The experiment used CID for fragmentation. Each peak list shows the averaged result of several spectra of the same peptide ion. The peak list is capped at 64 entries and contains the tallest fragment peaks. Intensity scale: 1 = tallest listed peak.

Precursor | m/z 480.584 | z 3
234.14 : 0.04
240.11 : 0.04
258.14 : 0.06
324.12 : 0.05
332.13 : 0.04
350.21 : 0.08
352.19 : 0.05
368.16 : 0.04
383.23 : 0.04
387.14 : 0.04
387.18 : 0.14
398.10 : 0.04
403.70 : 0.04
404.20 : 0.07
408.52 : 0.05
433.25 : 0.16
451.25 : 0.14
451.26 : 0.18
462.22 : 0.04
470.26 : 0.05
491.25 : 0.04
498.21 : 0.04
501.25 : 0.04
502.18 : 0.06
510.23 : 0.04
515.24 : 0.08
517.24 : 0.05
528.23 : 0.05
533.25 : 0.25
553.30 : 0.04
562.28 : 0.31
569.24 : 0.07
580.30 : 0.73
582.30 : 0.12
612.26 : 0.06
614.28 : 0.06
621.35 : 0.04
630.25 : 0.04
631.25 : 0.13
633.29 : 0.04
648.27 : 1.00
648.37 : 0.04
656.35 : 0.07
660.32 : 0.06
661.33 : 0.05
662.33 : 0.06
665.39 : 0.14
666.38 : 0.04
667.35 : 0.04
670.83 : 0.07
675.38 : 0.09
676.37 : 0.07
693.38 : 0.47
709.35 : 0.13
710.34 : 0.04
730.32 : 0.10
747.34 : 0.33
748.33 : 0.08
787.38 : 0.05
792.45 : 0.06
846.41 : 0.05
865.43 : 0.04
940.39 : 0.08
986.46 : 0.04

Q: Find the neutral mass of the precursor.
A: Neutral mass = 3 × (m/z − 1.00728) = 1438.730 Da.

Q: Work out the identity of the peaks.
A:
404.20: y3 +QEK
533.25: y4 +E
648.27: y5 +D
747.34: y6 +V
614.28: y10^2+
670.83: y11^2+ +L
350.21: b3 +VLH
451.26: b4 +T
580.30: b5 +E
693.38: b6 +I
792.45: b7 +V
258.14: y2-H2O
387.18: y3-NH3
515.24: y4-H2O
631.25: y5-NH3
730.32: y6-NH3
433.25: b4-H2O
562.28: b5-H2O
675.38: b6-H2O
665.39: a6
352.19: int. LHT
387.14: int. EQE
502.18: int. DEQE
666.38: a6 isotope
676.37: b6-H2O isotope
748.33: y6 isotope

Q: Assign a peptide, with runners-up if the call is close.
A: VLHTEIVDEQEK
Estimated confidence: firm